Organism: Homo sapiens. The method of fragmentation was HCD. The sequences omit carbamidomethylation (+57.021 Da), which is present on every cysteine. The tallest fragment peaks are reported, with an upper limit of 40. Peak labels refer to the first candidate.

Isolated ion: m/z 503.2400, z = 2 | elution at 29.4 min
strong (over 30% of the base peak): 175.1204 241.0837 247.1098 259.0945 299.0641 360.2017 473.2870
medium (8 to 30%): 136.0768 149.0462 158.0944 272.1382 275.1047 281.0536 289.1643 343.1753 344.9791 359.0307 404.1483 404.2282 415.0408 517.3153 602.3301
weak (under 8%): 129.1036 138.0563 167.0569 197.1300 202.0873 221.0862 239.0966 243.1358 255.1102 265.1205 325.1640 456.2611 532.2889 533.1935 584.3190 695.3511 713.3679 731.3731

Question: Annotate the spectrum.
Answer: y_1 +R 175.12; y_2 +N 289.16; y_3 +A 360.20; y_4 +I 473.29; y_5 +E 602.33; y_6 +E 731.37; b_2 +(pyro)-QY 275.10; b_3 +E 404.15; b_4 +E 533.19; y_1-17 158.09; y_2-17 272.14; y_3-17 343.18; y_4-17 456.26; y_5-18 584.32; y_6-18 713.37; a_2 247.11; int(EE-18) 241.08; int(EI) 243.14; int(EE) 259.09; Y immonium 136.08

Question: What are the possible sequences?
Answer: (pyro)-QYEEIANR
Estimated confidence: 0.99